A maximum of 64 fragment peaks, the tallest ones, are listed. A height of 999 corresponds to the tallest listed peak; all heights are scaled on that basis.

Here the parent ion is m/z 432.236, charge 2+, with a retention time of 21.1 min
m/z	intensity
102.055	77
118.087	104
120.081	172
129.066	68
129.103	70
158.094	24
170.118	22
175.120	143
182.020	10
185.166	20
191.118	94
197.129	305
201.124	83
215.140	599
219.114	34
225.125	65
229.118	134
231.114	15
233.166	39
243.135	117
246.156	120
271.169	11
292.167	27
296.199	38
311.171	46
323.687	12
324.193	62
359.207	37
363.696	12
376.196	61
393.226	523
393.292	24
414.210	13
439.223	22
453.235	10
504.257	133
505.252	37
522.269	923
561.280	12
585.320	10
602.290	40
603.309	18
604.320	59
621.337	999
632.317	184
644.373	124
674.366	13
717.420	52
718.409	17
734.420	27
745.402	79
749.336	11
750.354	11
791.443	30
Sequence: EIVEFAR
Match probability: 0.99
Other contenders: none
Calculated monoisotopic mass: 862.4549 Da
Intensity explained: 74%
Bond coverage: 6 of 6
Source protein: Rubrerythrin (GFC01_13280, A0A6N7IT31)
Observed mass: 862.457 Da
Residues the ladder does not order: none
Fragment annotation:
102.055 → a1+
120.081 → F immonium
158.094 → y1-NH3+
175.120 → y1+
191.118 → int FA-CO
201.124 → int VE-CO
215.140 → a2+
219.114 → int FA
225.125 → b2-H2O+
229.118 → int VE
243.135 → b2+
246.156 → y2+
311.171 → y5++
324.193 → b3-H2O+
376.196 → y3-NH3+
393.226 → y3+
453.235 → b4-H2O+
504.257 → y4-H2O+
522.269 → y4+
621.337 → y5+
734.420 → y6+

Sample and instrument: The biological material was derived from Desulfofundulus sp. TPOSR. The sample: strain: TPOSR (DSM 110707); genome: GCF_011393055.1; material: cells; treatment: lactate (20 mM) as electron donor; time: mid-exponential phase. Enzymatic digestion was performed using trypsin. Tandem mass spectra were obtained on Orbitrap Exploris 480 by means of HCD fragmentation.